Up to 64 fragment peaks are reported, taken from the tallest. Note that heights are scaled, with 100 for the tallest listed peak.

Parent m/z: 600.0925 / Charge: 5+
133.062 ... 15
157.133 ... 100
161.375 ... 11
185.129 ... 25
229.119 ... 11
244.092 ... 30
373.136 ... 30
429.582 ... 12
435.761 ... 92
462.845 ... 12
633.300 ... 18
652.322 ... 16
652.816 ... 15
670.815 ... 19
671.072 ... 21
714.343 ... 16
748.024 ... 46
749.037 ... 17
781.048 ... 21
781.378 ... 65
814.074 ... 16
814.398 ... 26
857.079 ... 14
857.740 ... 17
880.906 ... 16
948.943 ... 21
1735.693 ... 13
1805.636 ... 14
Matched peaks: 435.761 y7++; 652.322 y12++; 948.943 y17++; 714.343 y19+++; 748.024 y20+++; 781.048 y21+++; 814.074 y22+++; 857.079 y23+++; 185.129 b2; 157.133 a2; 229.119 internal ID; 244.092 internal DQ; 373.136 internal DQE
Candidate sequences:
1) AIDQEVVTLMHSTHMGCASDPESILRR (90%)
Modifications: none; Error: -1.8 ppm; Bond coverage: 9 of 26; Protein's organism: Eubacterium maltosivorans

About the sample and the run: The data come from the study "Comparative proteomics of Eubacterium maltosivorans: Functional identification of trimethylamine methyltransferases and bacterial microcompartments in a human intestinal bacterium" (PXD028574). The sample was sourced from Eubacterium maltosivorans. The peptides result from digestion with trypsin. The fragmentation method was HCD, and the measurements were made on Orbitrap Exploris 480.